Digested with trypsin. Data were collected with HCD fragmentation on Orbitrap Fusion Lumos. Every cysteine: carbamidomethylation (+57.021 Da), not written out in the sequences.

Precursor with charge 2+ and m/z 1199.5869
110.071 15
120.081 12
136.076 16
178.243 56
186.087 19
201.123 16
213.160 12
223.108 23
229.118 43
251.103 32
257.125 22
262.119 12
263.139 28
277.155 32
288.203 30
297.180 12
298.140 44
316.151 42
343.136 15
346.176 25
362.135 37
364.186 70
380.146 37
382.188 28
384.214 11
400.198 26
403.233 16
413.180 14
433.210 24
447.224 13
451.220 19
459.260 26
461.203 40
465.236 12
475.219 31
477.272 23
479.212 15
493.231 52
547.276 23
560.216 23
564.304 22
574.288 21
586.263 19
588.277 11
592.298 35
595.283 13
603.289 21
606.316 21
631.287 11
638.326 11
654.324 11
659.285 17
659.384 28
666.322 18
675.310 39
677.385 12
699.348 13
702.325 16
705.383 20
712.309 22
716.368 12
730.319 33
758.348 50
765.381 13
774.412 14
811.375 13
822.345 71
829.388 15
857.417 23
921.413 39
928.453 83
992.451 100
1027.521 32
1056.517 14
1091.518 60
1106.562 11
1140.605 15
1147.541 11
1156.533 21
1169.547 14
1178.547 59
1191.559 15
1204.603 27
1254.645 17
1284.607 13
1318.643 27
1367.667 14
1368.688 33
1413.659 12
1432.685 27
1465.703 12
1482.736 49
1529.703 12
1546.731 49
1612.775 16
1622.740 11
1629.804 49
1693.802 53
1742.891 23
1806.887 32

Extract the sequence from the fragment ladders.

A precursor at m/z 1199.5869 with charge 2+ means a neutral mass of 2397.159 Da.

Reading from the C-terminal end, the y series starts at water plus a proton (19.018):
y2 263.139: +244.121 = a gap (could be F + P, or L/I + M, in either order)
y3 400.198: +137.059 = H
y5 588.277: +188.079 = a gap (could be G + M, or S + T, in either order)
y6 675.310: +87.033 = S
y7 822.345: +147.035 = M(+15.99)
y8 921.413: +99.068 = V
y9 992.451: +71.038 = A
y10 1091.518: +99.067 = V
y11 1204.603: +113.085 = L/I
y12 1318.643: +114.040 = N
y13 1432.685: +114.042 = N
y14 1546.731: +114.046 = N
y15 1693.802: +147.071 = F
y16 1806.887: +113.085 = L/I
Subtracting the last y ion from MH+: 591.28 = residues left unassigned

For the b series, read from the N-terminus and start from a proton (1.007):
b2 229.118: +228.111 = a gap (could be D + L/I, or E + V, or M + P, in either order)
b3 316.151: +87.033 = S
b4 479.212: +163.061 = Y
b5 592.298: +113.086 = L/I
b6 705.383: +113.085 = L/I

Together the steps give <228.111>SYLLFNNNLVAVM(+15.99)S<188.079>H<244.121>, with each open stretch written as its mass. I and L are not distinguished.

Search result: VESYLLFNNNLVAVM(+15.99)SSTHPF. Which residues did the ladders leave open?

The gap of 228.111 is VE, calculated 228.111.
The gap of 188.079 is ST, calculated 188.080.
The gap of 244.121 is PF, calculated 244.121.
Calculated mass 2397.167 Da; observed 2397.159 Da.

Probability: 99%
Peaks accounted for:
110.07  imm(H)
120.08  imm(F)
136.08  imm(Y)
201.12  a2
229.12  b2
263.14  y2
298.14  b3-18
316.15  b3
343.14  NNN internal
346.18  SYL-18 internal
362.14  ESY-18 internal
364.19  SYL internal
380.15  ESY internal
382.19  y3-18
400.20  y3
413.18  SSTH internal
451.22  a4
461.20  b4-18
477.27  SYLL internal
479.21  b4
493.23  ESYL internal
564.30  a5
574.29  b5-18
588.28  y5
592.30  b5
675.31  y6
677.39  a6
705.38  b6
758.35  y7-64
822.35  y7
857.42  y8-64
921.41  y8
928.45  y9-64
992.45  y9
1027.52  y10-64
1091.52  y10
1140.61  y11-64
1204.60  y11
1254.65  y12-64
1318.64  y12
1368.69  y13-64
1432.69  y13
1482.74  y14-64
1529.70  y14-17
1546.73  y14
1629.80  y15-64
1693.80  y15
1742.89  y16-64
1806.89  y16